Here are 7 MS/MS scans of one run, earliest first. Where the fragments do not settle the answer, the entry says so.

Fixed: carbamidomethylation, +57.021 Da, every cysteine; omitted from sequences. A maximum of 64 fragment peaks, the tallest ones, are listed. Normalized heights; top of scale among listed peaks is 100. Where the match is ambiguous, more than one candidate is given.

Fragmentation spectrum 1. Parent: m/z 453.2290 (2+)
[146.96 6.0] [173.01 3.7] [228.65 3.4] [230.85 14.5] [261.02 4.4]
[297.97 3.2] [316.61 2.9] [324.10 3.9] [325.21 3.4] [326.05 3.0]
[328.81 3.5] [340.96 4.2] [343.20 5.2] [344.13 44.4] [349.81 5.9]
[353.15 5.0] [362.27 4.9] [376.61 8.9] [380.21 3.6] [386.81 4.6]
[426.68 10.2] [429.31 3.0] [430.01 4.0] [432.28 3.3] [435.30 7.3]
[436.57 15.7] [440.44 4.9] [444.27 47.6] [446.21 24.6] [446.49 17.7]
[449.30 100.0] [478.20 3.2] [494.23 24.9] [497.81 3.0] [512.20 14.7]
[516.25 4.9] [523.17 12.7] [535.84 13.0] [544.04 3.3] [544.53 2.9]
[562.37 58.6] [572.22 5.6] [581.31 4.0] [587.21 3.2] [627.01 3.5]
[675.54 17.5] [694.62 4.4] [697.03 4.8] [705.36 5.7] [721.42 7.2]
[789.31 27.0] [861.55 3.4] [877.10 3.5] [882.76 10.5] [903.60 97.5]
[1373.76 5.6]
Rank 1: DDLISTNK
Conf.: 0.95
Next best: none
Chemical formula: C37H64N10O16 | Cleavages seen: 6 of 7
Assigned peaks: 146.96 = y1 | 230.85 = b2 | 261.02 = y2 | 344.13 = b3 | 362.27 = y3 | 429.31 = a4 | 432.28 = y4-NH3 | 444.27 = precursor-H2O^2 | 449.30 = y4 | 516.25 = a5 | 562.37 = y5 | 675.54 = y6

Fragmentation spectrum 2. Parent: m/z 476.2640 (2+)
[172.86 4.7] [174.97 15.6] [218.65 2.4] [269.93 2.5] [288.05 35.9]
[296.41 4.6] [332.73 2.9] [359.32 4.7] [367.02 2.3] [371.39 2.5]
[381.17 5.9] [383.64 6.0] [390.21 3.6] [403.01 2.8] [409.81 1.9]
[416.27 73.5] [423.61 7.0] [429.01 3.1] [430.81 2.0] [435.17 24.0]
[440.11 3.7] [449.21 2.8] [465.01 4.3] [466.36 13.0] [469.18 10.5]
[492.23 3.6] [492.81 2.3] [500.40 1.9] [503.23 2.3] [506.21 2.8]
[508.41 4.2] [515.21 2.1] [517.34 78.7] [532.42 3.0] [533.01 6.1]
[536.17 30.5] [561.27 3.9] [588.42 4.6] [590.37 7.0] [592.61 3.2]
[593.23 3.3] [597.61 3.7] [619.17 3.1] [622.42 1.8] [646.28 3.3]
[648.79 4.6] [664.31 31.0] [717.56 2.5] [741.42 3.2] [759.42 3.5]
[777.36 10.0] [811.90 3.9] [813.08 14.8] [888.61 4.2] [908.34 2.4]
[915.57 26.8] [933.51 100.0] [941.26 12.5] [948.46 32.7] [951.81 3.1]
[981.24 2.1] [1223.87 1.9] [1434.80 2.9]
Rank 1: SFSLTQLR
Conf.: 0.70
Next best: none
Assigned peaks: 174.97 = y1 | 288.05 = y2 | 359.32 = y6^2 | 416.27 = y3 | 435.17 = b4 | 517.34 = y4 | 536.17 = b5 | 646.28 = b6-H2O | 664.31 = b6 | 717.56 = y6 | 759.42 = b7-H2O | 777.36 = b7

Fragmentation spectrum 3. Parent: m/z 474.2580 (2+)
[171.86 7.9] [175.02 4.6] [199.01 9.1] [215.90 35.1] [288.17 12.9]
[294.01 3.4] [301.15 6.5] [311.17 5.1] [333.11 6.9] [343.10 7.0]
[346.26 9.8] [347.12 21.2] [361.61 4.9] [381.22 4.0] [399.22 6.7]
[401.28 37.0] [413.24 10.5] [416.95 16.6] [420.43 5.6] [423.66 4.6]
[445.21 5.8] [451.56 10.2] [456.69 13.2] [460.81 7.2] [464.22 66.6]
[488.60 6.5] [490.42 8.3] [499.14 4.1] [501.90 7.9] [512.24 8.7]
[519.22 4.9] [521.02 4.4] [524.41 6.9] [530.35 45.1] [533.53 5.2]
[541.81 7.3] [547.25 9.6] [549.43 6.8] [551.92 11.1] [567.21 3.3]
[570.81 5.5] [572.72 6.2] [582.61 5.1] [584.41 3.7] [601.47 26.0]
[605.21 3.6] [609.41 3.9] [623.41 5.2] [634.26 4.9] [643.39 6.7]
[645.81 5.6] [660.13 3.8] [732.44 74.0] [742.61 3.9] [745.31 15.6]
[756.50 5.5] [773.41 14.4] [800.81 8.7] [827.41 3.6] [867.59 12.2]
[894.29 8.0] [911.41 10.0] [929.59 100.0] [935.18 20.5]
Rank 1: TNMAEIIR
Conf.: 0.98
Next best: none
Chemical formula: C39H70N12O13S | Cleavages seen: 6 of 7
Assigned peaks: 175.02 = y1 | 199.01 = b2-NH3 | 288.17 = y2 | 347.12 = b3 | 401.28 = y3 | 512.24 = y4-H2O | 519.22 = a5 | 530.35 = y4 | 547.25 = b5 | 584.41 = y5-NH3 | 601.47 = y5 | 643.39 = b6-NH3 | 732.44 = y6 | 773.41 = b7

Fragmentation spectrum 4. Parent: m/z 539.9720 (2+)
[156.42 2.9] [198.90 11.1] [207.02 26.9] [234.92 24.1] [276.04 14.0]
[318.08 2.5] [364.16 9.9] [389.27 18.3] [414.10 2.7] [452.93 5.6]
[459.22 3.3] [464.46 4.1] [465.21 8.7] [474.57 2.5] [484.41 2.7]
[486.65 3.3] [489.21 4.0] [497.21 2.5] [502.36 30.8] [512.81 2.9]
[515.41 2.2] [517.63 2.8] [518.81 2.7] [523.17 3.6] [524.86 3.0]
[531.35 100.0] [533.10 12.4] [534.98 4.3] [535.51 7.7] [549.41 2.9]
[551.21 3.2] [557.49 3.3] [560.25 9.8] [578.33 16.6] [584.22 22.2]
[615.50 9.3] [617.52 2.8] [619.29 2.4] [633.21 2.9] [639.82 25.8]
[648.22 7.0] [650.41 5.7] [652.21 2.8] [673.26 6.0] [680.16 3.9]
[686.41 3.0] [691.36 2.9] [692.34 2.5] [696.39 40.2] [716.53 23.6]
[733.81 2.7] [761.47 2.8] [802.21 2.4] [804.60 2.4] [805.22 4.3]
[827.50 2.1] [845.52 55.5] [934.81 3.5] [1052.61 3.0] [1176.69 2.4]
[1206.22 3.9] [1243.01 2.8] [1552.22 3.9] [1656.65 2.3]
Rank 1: unknown

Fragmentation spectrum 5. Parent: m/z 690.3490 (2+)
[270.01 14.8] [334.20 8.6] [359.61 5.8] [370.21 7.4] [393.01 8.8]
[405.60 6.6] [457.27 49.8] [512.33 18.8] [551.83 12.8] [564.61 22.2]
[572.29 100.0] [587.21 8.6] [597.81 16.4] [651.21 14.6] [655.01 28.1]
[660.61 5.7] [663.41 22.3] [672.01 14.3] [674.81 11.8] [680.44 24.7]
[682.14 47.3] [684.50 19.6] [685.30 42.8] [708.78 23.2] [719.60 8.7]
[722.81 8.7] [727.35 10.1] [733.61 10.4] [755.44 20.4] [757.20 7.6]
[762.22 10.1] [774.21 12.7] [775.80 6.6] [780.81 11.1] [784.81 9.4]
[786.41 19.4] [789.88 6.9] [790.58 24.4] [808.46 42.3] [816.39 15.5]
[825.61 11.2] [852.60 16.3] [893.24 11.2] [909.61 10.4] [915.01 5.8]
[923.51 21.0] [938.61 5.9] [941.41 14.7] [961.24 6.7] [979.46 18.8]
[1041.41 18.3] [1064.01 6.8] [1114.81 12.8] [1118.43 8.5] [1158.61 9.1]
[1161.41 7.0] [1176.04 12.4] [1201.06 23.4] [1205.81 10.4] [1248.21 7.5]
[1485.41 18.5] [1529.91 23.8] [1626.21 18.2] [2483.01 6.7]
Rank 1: SSIIYMLDPANR
Conf.: 0.98
Next best: none
Chemical formula: C60H98N16O19S | Cleavages seen: 5 of 11
Assigned peaks: 270.01 = b3-H2O | 334.20 = y6-H2O^2 | 457.27 = y4 | 572.29 = y5 | 685.30 = y6 | 808.46 = b7 | 816.39 = y7 | 923.51 = b8 | 979.46 = y8

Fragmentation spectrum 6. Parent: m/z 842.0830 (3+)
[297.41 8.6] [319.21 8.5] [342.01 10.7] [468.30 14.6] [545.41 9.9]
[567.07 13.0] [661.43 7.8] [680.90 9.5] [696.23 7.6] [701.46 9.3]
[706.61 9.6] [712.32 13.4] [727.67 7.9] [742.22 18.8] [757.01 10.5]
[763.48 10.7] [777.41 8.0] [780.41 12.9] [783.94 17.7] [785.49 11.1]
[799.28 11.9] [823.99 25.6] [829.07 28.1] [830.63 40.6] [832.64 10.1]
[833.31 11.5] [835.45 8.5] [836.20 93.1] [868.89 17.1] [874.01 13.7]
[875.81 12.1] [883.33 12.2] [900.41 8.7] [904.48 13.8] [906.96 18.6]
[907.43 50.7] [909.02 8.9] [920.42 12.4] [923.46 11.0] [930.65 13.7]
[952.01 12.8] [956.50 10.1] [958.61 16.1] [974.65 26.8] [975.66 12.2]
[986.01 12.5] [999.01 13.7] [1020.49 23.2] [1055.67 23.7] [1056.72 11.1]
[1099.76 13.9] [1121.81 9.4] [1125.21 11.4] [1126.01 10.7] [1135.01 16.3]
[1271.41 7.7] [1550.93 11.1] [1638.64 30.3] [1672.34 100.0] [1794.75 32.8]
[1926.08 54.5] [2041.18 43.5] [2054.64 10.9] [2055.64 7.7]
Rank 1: EGDLALIDFEGFKDGKPFAETPK
Conf.: 0.85
Next best: none
Chemical formula: C116H174N26O37 | Cleavages seen: 11 of 22
Assigned peaks: 468.30 = b5-H2O | 545.41 = y5 | 567.07 = y15^3 | 712.32 = b7 | 727.67 = b20^3 | 742.22 = y20^3 | 780.41 = y21^3 | 799.28 = y22^3 | 836.20 = precursor-H2O^3 | 868.89 = b16^2 | 907.43 = y16^2 | 956.50 = b9-H2O or y9-H2O | 974.65 = y9 or b9 | 1020.49 = y18^2 | 1055.67 = y19^2 | 1550.93 = y14 or b14 | 1926.08 = y17

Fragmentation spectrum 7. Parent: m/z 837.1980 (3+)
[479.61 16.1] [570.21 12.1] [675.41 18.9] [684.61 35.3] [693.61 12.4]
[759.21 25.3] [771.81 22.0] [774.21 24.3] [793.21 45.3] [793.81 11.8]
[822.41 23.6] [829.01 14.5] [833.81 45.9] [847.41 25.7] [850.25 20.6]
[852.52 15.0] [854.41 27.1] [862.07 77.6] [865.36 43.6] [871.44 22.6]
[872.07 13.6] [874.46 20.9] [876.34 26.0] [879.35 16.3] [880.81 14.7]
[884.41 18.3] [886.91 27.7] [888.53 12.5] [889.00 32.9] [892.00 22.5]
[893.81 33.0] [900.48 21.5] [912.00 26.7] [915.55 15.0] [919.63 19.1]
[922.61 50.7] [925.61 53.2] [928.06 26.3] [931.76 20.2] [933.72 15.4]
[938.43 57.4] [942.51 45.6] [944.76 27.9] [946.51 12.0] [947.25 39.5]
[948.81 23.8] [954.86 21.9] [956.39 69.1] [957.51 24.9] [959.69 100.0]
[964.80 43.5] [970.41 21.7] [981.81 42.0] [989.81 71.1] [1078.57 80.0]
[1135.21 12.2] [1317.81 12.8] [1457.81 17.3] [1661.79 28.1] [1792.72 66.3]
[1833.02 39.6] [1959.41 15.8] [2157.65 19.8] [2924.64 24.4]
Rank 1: no peptide assigned

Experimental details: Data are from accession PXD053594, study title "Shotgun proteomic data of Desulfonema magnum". organism=Desulfonema magnum str. Montpellier. The study asks how the sulfate-reducing Desulfobacteraceae family achieves its broad substrate range, using proteogenomics of six representative species grown on many substrates. This dataset holds shotgun proteomes of Desulfonema magnum cells grown with different single organic substrates (aliphatic acids and aromatic compounds), one run per substrate here. Sample details: material: cells; medium: 3-phenylpropanoate; extract: whole-cell lysate, in-solution tryptic digest (shotgun). The proteins had been digested by trypsin. Measured on Bruker Daltonics amaZon series. The fragment scans are low resolution (about ±0.5 m/z).